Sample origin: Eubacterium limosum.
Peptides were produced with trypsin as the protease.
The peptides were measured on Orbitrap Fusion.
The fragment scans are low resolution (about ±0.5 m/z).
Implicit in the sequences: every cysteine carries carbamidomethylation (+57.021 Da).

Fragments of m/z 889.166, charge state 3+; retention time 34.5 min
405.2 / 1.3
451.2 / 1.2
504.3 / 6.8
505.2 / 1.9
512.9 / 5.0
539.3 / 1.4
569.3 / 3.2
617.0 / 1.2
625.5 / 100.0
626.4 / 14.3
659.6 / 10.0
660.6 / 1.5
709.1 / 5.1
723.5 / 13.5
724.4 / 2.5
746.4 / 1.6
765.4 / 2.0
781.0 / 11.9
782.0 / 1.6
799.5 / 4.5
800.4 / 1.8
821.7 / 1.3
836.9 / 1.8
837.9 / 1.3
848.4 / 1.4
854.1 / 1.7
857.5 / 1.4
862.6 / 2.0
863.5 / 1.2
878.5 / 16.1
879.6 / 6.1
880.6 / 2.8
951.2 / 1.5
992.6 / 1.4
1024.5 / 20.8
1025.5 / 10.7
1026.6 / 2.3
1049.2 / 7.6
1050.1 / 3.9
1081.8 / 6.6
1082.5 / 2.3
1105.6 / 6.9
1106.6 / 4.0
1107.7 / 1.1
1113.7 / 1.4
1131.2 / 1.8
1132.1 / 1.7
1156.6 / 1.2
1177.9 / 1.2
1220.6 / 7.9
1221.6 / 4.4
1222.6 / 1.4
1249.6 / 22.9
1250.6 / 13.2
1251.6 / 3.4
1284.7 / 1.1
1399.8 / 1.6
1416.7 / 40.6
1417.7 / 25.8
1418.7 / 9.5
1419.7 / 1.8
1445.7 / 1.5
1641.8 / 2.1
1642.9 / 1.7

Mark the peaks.
ion	m/z
y4	504.3
y7 +PVV	799.5
y9 +PQ	1024.5
y9²⁺	512.9
y11 +PQ	1249.6
y11²⁺	625.5
y13 +PV	1445.7
y13²⁺	723.5
y14²⁺ +D	781.0
y19²⁺	1049.2
b5	569.3
b8 +PVI	878.5
b10 +NI	1105.6
b11 +D	1220.6
b12²⁺ +P	659.6
b13 +V	1416.7
b13²⁺	709.1
b15 +PQ	1641.8
b20²⁺	1081.8
y4 iso1	505.2
y7 iso1	800.4
b8 iso1	879.6
y9 iso1	1025.5
b10 iso1	1106.6
b11 iso1	1221.6
y11 iso1	1250.6
b13 iso1	1417.7
b15 iso1	1642.9

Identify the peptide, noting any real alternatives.
VVIQEPVINIDPVPQPQPVVVEEK (confidence 0.99)

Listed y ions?
y4, y7, y9, y11, y13, y14 and y19.